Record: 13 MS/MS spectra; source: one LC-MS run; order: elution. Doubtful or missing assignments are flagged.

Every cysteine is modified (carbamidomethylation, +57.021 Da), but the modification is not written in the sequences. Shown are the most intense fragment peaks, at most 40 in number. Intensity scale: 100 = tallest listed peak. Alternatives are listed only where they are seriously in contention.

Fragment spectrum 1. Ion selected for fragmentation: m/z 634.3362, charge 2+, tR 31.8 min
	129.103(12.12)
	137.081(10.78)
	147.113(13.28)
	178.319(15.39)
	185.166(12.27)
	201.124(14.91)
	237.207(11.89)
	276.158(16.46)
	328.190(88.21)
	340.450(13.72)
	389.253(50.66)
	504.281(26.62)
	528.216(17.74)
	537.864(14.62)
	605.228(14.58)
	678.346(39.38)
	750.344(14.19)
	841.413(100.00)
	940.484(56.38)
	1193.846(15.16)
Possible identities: {"VDIVYSSN[Deamidated]NKK": "95%"}
Intensity explained: 69%
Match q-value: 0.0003
Measured neutral mass: 1266.658 Da
Order taken from the database: V1-I3, N9-K10
Annotation: 841.413 y7 | 328.190 b3 | 940.484 y8 | 389.253 y3 | 678.346 y6 | 504.281 y4 | 147.113 y1 | 129.103 y1-18

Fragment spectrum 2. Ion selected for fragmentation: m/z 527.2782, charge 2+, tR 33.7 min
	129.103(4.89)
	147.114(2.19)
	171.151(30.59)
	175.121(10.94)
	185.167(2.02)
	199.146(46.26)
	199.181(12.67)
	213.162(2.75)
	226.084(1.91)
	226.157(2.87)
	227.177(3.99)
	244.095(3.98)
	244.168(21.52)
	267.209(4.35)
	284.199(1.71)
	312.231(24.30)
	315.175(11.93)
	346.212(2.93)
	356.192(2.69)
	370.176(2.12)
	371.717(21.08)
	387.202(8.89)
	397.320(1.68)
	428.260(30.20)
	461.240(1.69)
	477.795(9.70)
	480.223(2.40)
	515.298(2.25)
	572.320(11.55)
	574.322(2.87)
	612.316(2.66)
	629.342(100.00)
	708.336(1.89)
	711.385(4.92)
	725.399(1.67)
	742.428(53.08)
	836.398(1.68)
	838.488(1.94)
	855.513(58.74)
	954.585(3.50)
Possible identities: {"[Formyl]-SQVHLDAGAK": "40%"}
Measured neutral mass: 1052.542 Da
Annotation: 711.385 y7 | 129.103 y1-18 | 244.095 b2 | 346.212 y4 | 574.322 y6 | 356.192 y7^2 | 480.223 b4 | 147.114 y1 | 226.084 b2-18 | 708.336 b6 | 461.240 y5 | 836.398 b8

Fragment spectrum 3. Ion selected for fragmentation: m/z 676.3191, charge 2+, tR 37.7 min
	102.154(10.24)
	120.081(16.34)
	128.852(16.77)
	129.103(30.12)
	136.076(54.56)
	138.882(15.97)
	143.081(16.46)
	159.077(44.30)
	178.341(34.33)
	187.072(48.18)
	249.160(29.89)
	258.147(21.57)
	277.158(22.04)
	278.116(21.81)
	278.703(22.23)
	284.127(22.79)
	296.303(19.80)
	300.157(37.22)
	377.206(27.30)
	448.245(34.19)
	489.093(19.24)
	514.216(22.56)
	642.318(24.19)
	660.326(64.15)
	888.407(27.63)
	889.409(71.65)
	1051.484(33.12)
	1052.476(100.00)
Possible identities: {"DAIYNNPDATEK with an M+1 precursor": "98%"}
Intensity explained: 70%
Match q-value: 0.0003
Measured neutral mass: 1350.624 Da (M+1 peak)
Order taken from the database: D1-A2, P7-D8, T10-K12
Annotation: 889.409 y8+i | 660.326 y6 | 136.076 Imm-Y | 187.072 b2 | 159.077 a2 | 300.157 b3 | 448.245 y4 | 1051.484 y9 | 129.103 y1-18 | 249.160 int(IY-28) | 888.407 y8 | 377.206 y3 | 642.318 y6-18 | 284.127 int(PDA) | 514.216 int(PDATE) | 277.158 int(IY) | 278.116 int(YN) | 258.147 y2-18

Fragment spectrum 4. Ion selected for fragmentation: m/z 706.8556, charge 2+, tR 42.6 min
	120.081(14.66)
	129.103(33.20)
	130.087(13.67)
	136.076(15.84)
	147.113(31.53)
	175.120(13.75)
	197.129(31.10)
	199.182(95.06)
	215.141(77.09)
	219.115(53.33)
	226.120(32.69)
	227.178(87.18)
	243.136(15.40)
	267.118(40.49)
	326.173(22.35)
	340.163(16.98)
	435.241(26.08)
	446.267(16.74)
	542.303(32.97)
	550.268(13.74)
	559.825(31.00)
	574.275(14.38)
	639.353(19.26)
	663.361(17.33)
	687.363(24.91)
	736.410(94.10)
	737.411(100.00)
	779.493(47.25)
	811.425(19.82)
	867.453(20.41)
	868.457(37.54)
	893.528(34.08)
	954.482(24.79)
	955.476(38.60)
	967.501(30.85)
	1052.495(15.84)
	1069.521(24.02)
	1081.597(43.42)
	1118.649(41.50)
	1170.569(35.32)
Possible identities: {"EITNSGFLDCKK with an M+1 precursor": "75%", "EITN[Deamidated]SGFLDCKK": "25%"}
Measured neutral mass: 1411.697 Da (M+1 peak)
Annotation (top candidate): 215.141 a2 | 868.457 y7+i | 129.103 y1-18 | 147.113 y1 | 435.241 y3 | 954.482 y8 | 326.173 b3-18 | 867.453 y7 | 663.361 y5 | 243.136 b2 | 120.081 Imm-F | 550.268 y4 | 130.087 y1-17

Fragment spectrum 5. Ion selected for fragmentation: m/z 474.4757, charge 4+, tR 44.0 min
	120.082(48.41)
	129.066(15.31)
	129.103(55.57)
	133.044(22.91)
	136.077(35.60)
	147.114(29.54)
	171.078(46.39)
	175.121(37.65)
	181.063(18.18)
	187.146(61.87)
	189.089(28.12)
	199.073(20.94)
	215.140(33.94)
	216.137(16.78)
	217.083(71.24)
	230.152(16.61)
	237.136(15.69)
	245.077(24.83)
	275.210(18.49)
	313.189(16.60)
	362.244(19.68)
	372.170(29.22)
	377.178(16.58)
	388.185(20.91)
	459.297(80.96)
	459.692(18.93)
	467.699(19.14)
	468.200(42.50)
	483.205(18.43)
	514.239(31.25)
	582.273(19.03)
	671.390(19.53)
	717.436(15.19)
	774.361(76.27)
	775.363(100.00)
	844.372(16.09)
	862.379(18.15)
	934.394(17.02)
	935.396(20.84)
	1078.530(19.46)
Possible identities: {"TDESFHVFDENNPSKK with an M+1 precursor": "90%"}
Intensity explained: 36%
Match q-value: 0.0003
Measured neutral mass: 1893.874 Da (M+1 peak)
Order taken from the database: T1-D2, E3-V7, F8-N12
Annotation: 459.297 y4 | 217.083 b2 | 129.103 y1-18 | 120.082 Imm-F | 147.114 y1 | 372.170 int(SFH) | 189.089 a2 | 199.073 b2-18 | 362.244 y3 | 1078.530 y9 | 275.210 y2 | 230.152 y4^2 | 313.189 int(PSK)

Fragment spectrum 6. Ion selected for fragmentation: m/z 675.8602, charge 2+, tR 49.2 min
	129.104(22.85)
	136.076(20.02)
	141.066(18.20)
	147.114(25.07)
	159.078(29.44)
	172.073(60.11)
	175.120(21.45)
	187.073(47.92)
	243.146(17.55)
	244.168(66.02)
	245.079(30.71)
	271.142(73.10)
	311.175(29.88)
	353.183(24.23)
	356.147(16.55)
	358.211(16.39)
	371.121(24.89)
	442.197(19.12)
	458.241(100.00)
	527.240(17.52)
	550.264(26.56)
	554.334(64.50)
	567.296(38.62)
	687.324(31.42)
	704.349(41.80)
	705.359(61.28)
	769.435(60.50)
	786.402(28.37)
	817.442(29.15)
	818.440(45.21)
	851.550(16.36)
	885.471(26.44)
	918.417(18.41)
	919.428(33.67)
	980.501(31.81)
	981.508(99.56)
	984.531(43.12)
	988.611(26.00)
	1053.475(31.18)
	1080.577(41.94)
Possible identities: {"GNVVYLHGFTSR with an M+1 precursor": "99%"}
Intensity explained: 42%
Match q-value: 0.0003
Measured neutral mass: 1349.706 Da (M+1 peak)
Order taken from the database: G1-N2, G8-S11
Annotation: 981.508 y8+i | 271.142 b3 | 705.359 y6+i | 172.073 b2 | 818.440 y7+i | 704.349 y6 | 567.296 y5 | 980.501 y8 | 687.324 y6-17 | 817.442 y7 | 550.264 y5-17 | 353.183 b4-17 | 175.120 y1 | 136.076 Imm-Y | 243.146 a3

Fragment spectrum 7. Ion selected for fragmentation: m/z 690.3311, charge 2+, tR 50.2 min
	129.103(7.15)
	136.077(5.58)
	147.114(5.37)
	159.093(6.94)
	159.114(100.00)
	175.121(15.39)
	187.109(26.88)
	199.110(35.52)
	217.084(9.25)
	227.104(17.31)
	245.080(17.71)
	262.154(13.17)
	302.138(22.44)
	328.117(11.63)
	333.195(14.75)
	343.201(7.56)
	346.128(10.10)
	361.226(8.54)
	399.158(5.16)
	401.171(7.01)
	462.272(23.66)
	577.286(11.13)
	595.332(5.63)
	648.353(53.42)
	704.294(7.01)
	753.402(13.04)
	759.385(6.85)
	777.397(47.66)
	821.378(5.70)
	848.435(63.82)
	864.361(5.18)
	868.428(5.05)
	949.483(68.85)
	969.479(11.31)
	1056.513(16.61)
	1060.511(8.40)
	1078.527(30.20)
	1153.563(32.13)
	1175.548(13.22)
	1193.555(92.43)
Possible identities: {"SVDETAQ[Deamidated]WTVSR": "99%"}
Intensity explained: 75%
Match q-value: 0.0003
Measured neutral mass: 1378.648 Da
Order taken from the database: S1-V2
Annotation: 159.114 a2 | 1193.555 y10 | 949.483 y8 | 848.435 y7 | 648.353 y5 | 777.397 y6 | 1078.527 y9 | 187.109 b2 | 462.272 y4 | 302.138 b3 | 245.080 int(DE) | 175.121 y1 | 1175.548 y10-18 | 262.154 y2 | 328.117 int(DET-18) | 346.128 int(DET) | 217.084 int(DE-28) | 361.226 y3 | 1060.511 y9-18 | 159.093 Imm-W | 759.385 y6-18

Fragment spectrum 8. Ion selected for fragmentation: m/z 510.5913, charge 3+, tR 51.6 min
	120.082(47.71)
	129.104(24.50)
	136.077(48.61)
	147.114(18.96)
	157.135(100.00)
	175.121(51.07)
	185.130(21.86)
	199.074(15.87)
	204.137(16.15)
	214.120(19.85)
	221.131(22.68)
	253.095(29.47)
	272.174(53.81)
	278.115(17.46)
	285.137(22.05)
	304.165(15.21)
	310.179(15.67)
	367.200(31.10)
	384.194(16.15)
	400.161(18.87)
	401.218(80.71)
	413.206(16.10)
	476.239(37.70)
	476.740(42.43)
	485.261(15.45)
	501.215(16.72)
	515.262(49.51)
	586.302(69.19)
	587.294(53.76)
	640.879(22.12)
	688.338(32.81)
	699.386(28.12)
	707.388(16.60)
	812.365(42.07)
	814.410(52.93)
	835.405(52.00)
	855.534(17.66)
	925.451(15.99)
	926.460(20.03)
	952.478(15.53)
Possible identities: {"ESLTFHDIANPER with an M+1 precursor": "99%"}
Intensity explained: 61%
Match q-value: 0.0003
Measured neutral mass: 1528.752 Da (M+1 peak)
Order taken from the database: E1-F5
Annotation: 157.135 int(IA-28) | 401.218 y3 | 586.302 y5 | 814.410 y7 | 175.121 y1 | 515.262 y4 | 120.082 Imm-F | 476.740 y8^2+i | 812.365 b7-18 | 476.239 y8^2 | 253.095 int(HD) | 699.386 y6 | 285.137 y5-17^2 | 185.130 int(IA) | 926.460 b8-18+i | 501.215 int(TFHD) | 384.194 y3-17 | 413.206 b4-18 | 925.451 b8-18 | 199.074 b2-18 | 304.165 y2

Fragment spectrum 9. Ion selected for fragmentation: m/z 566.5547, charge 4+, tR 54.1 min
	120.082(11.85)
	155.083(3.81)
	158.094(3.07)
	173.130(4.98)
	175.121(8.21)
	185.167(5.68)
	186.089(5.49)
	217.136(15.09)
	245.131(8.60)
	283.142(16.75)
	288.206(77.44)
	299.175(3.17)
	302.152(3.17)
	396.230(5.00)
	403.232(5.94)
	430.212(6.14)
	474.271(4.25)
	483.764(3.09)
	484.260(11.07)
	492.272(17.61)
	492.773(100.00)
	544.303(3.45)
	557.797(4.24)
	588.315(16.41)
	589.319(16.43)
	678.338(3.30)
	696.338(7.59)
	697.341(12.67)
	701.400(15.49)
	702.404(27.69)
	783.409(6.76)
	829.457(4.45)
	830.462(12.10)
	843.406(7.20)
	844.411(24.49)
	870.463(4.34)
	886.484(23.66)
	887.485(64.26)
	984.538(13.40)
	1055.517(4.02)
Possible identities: {"VINALGEPIDGKGEIDSEIHR with an M+1 precursor": "50%"}
Measured neutral mass: 2262.190 Da (M+1 peak)
Annotation: 175.121 y1 | 783.409 y14^2 | 185.167 a2 | 1055.517 y9 | 678.338 y12^2 | 158.094 y1-17

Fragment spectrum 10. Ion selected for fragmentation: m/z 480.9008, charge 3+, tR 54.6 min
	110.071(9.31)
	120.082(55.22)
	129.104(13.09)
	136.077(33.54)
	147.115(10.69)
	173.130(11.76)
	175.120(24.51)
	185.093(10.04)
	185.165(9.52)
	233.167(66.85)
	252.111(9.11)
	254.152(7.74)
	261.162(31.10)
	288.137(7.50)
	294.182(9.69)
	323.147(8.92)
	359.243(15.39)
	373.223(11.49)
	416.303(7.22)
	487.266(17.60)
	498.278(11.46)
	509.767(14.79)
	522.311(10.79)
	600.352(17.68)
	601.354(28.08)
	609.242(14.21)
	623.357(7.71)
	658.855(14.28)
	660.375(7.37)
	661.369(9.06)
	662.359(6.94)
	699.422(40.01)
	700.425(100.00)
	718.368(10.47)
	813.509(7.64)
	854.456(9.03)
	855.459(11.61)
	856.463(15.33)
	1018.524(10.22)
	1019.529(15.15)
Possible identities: {"NHADGNLGYGFFK with an M+1 precursor": "95%"}
Intensity explained: 25%
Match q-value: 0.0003
Measured neutral mass: 1439.681 Da (M+1 peak)
Order taken from the database: N1-H2, D4-N6, G8-Y9, G10-F11
Annotation: 120.082 Imm-F | 136.077 Imm-Y | 609.242 b6 | 129.104 y1-18 | 498.278 y4 | 147.115 y1 | 718.368 y6 | 294.182 y2 | 110.071 Imm-H | 252.111 b2 | 323.147 b3

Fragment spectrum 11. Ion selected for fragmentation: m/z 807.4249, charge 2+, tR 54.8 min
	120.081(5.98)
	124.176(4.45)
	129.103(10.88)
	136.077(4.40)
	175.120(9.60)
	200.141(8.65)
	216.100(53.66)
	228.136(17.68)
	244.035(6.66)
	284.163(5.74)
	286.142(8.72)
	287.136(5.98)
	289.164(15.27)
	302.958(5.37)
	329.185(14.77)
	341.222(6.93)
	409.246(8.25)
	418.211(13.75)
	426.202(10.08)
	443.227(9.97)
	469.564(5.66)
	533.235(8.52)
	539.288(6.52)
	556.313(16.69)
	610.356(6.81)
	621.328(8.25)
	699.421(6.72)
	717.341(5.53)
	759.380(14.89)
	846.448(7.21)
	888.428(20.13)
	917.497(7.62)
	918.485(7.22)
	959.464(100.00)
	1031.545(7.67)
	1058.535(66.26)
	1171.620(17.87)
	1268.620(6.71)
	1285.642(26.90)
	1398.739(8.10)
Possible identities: {"TNINLVAQ[Deamidated]NINENR": "70%", "TNINLVAQNIN[Deamidated]ENR": "30%"}
Measured neutral mass: 1612.835 Da
Annotation (top candidate): 959.464 y8 | 1058.535 y9 | 216.100 b2 | 1285.642 y11 | 888.428 y7 | 1171.620 y10 | 228.136 int(NI) | 556.313 b5 | 289.164 y2 | 759.380 y6 | 329.185 b3 | 418.211 y3 | 426.202 b4-17 | 443.227 b4 | 175.120 y1 | 200.141 int(NI-28) | 1398.739 y12 | 341.222 int(INL) | 1268.620 y11-17 | 539.288 b5-17

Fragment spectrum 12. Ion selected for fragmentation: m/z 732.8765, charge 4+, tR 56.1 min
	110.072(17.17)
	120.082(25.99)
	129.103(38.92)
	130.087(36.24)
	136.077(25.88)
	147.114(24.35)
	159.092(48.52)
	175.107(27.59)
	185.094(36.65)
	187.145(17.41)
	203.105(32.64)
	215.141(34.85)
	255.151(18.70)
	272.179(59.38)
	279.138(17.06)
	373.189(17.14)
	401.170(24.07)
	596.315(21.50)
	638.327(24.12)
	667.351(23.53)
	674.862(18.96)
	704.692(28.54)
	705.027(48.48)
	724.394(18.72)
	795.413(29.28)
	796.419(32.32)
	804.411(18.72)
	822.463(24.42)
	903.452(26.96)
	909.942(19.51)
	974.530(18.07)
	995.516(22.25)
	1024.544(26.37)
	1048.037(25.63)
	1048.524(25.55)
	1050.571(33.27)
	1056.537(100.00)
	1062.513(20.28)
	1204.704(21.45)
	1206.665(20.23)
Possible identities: {"TTESVWIPTARPDALIN[Deamidated]GSNHASSQFK": "75%"}
Measured neutral mass: 2927.477 Da
Annotation: 1056.537 y20^2 | 159.092 Imm-W | 705.027 y20^3+i | 129.103 y1-18 | 185.094 b2-18 | 130.087 y1-17 | 203.105 b2 | 704.692 y20^3 | 175.107 a2 | 120.082 Imm-F | 1048.037 y20-17^2 | 147.114 y1 | 401.170 b4-18 | 667.351 y6 | 596.315 y5 | 1062.513 y10 | 804.411 y7 | 110.072 Imm-H | 373.189 int(SVW)

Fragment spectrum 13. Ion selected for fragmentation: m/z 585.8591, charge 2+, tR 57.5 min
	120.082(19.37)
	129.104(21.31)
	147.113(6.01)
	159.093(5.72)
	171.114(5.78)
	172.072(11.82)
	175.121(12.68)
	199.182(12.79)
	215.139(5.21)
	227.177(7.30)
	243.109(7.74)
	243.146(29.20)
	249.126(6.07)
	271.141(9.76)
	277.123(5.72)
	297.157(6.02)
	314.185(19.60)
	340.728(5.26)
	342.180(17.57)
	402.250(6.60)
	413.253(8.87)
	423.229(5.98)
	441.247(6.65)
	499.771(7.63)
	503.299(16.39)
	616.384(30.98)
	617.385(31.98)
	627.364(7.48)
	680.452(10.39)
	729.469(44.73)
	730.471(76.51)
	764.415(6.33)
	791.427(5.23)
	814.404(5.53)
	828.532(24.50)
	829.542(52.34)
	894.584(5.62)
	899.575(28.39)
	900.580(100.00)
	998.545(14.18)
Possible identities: {"GGGVAVLLTNLR with an M+1 precursor": "99%"}
Intensity explained: 74%
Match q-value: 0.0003
Measured neutral mass: 1169.704 Da (M+1 peak)
Order taken from the database: N10-L11
Annotation: 900.580 y8+i | 730.471 y6+i | 829.542 y7+i | 729.469 y6 | 617.385 y5+i | 616.384 y5 | 243.146 a4 | 899.575 y8 | 828.532 y7 | 314.185 a5 | 342.180 b5 | 503.299 y4 | 175.121 y1 | 172.072 b3 | 271.141 b4 | 413.253 a6 | 441.247 b6 | 402.250 y3

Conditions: Protease for the digest: trypsin. Acquisition details: instrument Orbitrap Fusion Lumos, fragmentation HCD.